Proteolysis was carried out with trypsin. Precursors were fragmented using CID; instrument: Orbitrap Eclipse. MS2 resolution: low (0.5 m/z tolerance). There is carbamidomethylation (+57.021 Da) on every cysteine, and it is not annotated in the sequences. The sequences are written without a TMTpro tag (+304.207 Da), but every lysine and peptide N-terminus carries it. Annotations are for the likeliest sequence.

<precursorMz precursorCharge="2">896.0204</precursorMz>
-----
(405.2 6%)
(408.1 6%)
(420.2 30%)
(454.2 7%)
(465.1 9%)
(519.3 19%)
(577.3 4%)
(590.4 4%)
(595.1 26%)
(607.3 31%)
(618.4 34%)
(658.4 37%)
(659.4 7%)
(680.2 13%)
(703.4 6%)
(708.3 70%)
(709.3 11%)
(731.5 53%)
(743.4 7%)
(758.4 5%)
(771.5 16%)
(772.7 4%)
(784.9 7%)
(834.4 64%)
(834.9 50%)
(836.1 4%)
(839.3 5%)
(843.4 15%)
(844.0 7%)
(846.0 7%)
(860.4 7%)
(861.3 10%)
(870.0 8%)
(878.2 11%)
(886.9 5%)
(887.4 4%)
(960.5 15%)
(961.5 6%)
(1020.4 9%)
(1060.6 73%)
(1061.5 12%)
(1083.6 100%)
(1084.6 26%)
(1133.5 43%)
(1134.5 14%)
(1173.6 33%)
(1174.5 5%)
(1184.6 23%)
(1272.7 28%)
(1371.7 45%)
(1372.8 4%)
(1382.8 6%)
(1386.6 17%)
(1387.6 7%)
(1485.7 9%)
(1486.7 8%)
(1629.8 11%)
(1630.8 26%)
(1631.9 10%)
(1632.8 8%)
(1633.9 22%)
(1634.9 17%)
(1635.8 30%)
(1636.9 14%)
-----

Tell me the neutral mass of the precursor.
Subtract 1.00728 from the m/z and multiply the result by 2: 1790.026 Da.

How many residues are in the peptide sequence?
13 amino acid residues.

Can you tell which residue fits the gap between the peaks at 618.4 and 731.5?
Subtraction gives 113.1, which matches the residue mass of leucine or isoleucine (L/I) (113.1).

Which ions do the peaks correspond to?
1060.6 (y9); 731.5 (b4); 1371.7 (y12); 618.4 (b3); 1173.6 (y10); 607.3 (y5); 420.2 (b1); 1272.7 (y11); 1184.6 (b8); 519.3 (b2); 1061.5 (y9+i); 1382.8 (b10); 703.4 (a4); 1174.5 (y10+i); 1372.8 (y12+i)

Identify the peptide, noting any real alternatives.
{"DVVLPLQDVVYAR": "99%"}

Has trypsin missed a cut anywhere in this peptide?
None were missed.

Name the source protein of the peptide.
Magnesium and cobalt efflux protein CorC (KY5_0394, A0A291Q1D7), residues 218 to 230.

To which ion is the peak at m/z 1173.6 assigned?
Identity of m/z 1173.6: y10 - the last 10 residues (LPLQDVVYAR), charge 1+.

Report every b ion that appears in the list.
b1, b2, b3, b4, b8 and b10.